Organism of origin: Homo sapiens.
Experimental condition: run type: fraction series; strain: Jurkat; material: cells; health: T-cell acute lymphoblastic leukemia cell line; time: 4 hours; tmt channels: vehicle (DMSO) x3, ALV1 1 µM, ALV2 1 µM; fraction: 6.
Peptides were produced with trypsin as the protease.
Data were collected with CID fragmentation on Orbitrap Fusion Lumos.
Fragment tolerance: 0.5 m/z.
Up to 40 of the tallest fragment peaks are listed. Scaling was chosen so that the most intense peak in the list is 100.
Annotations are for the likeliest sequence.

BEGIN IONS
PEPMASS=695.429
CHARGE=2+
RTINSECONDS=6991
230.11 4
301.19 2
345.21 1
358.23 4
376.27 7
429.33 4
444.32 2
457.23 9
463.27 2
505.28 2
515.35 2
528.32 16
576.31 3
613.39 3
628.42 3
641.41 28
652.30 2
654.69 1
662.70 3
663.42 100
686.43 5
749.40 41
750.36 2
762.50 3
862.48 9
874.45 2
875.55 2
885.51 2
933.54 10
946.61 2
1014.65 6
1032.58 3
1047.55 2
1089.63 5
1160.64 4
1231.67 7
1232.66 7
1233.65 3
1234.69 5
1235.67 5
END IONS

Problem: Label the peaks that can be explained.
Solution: y4+ at 749.40, b5+ at 641.41, b4+ at 528.32, y6+ at 933.54, b3+ at 457.23, y5+ at 862.48, y1+ at 376.27, y8+ at 1089.63, precursor-H2O++ at 686.43, a3+ at 429.33, a5+ at 613.39, y7+ at 1032.58, b1+ at 301.19, y2+ at 505.28, y4+ M+1 at 750.36, b7+ at 885.51, y3+ at 652.30

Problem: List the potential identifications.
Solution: (tmt)-AGVALPFEK(tmt)
Probability correct: 0.99

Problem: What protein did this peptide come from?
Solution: NEDD4-like E3 ubiquitin-protein ligase WWP2 (WWP2, O00308), residues 9 to 17.